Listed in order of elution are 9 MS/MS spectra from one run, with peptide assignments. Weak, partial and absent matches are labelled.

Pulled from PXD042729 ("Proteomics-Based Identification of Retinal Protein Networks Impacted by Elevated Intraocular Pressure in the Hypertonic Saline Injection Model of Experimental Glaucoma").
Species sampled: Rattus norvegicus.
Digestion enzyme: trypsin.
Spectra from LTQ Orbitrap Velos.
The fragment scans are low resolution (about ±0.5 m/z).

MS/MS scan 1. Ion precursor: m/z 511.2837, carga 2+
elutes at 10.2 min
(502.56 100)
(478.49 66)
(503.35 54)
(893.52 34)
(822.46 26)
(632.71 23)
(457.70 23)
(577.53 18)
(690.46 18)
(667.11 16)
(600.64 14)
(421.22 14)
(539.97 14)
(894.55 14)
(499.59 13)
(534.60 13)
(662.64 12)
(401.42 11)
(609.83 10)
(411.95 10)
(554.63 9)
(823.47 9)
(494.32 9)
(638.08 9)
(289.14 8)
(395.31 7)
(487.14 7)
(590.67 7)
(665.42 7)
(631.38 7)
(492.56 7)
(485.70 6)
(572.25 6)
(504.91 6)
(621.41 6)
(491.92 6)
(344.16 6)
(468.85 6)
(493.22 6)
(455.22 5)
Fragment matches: no assignments
Candidate peptides: no confident match

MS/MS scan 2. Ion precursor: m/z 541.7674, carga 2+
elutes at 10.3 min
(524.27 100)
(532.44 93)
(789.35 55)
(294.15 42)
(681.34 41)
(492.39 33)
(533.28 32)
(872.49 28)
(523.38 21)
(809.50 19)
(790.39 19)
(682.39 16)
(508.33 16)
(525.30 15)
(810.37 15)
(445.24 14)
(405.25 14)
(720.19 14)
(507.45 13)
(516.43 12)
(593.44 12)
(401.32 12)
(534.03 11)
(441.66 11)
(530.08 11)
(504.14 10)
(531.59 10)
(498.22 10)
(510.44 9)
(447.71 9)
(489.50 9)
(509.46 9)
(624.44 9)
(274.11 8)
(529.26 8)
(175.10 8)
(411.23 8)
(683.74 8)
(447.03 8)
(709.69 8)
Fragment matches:
m/z 294.15: y2
m/z 624.44: y6
m/z 681.34: y7
m/z 809.50: y8
m/z 405.25: y8^2+
m/z 274.11: b2
m/z 789.35: b8
m/z 498.22: b5-18
m/z 532.44: prec-18^2+
m/z 682.39: y7 M+1
m/z 790.39: b8 M+1
Candidate peptides:
1. SWKGGTGDFK (strong, 95%)
Share of listed intensity explained: 41%; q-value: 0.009; Residues the ladder does not order: S1-W2, G5-D8, F9-K10

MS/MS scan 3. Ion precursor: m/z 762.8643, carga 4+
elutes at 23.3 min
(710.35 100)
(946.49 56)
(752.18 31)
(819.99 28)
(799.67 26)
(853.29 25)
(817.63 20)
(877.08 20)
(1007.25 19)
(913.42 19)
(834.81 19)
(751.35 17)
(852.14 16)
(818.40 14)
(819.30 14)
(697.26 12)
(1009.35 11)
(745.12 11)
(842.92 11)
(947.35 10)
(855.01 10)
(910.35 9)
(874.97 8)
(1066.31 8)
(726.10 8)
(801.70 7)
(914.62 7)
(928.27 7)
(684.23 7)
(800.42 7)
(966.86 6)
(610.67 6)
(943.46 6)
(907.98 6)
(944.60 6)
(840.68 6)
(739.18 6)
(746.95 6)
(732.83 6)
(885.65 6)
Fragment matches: no assignments
Candidate peptides: unknown

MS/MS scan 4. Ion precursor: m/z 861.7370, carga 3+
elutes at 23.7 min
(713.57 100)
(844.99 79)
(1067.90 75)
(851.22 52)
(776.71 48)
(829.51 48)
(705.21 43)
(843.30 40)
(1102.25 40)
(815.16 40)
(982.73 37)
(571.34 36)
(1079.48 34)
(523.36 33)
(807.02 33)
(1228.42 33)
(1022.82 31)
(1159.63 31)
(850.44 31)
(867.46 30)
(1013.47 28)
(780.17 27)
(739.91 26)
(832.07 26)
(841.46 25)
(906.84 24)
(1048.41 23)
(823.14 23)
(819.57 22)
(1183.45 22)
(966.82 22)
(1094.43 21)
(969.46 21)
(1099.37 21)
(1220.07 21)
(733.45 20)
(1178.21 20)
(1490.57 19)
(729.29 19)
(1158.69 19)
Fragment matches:
m/z 713.57: y12^2+
m/z 969.46: y16^2+
m/z 1099.37: y18^2+
m/z 733.45: y18^3+
m/z 776.71: y19^3+
m/z 1228.42: y20^2+
m/z 523.36: b8^2+
m/z 1158.69: b9
m/z 906.84: b14^2+
m/z 1102.25: b18^2+
m/z 1183.45: b19^2+
m/z 829.51: b13-18^2+
Candidate peptides:
1. KQEMERNEIPFLC(cam)HSSTDYAK (moderate, 70%)

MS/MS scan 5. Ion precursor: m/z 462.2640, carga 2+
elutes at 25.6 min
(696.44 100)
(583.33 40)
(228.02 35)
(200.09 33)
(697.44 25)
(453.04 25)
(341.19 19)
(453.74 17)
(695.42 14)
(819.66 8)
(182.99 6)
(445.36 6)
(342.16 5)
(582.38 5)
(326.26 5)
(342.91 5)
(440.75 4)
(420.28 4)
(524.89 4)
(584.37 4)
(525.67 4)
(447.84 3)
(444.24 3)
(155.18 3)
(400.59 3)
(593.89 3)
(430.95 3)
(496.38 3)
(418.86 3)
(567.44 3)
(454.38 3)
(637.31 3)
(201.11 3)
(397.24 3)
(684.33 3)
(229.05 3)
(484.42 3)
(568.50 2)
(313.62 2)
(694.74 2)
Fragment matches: no assignments
Candidate peptides: no reliable match

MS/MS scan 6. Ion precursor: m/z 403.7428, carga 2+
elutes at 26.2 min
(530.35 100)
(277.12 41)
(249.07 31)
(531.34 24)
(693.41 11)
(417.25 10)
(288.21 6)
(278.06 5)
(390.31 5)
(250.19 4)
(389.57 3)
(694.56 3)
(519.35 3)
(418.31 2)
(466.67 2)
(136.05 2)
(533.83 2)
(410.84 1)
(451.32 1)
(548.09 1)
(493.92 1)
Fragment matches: no assignments
Candidate peptides: unknown

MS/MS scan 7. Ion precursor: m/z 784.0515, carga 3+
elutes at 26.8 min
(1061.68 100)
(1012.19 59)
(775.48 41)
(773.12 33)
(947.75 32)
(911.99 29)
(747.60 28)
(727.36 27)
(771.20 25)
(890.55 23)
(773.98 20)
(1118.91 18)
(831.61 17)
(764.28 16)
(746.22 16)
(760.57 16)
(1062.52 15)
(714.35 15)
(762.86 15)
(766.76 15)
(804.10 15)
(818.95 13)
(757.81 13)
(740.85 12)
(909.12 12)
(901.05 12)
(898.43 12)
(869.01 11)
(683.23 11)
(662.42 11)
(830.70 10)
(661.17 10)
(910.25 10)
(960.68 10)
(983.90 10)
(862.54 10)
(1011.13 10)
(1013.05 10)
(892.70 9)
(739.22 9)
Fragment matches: no assignments
Candidate peptides: no peptide assigned

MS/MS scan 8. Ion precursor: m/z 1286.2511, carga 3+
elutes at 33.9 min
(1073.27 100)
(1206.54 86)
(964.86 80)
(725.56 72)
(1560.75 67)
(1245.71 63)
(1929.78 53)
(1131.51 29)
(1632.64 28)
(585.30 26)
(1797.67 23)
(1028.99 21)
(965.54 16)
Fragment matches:
m/z 1206.54: y19^2+
m/z 585.30: b11^2+
m/z 964.86: b17^2+
m/z 1028.99: y16^2+ or b18^2+
m/z 1797.67: b30-18^2+ or b30-17^2+
Candidate peptides:
1. KEGLHEEDGSSEFQINQQVLAC(cam)WSDC(cam)RFYPAR (weak, 60%)

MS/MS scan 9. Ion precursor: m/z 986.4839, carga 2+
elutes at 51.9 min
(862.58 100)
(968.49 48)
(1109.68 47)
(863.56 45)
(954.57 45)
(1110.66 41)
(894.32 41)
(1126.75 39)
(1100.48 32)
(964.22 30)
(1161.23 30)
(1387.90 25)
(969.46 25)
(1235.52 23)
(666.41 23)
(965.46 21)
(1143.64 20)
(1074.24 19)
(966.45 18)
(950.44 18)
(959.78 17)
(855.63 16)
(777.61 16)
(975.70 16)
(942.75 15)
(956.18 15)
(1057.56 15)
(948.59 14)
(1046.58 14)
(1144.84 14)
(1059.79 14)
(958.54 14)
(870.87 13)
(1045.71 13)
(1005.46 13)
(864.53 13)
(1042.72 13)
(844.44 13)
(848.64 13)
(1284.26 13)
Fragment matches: no assignments
Candidate peptides: unknown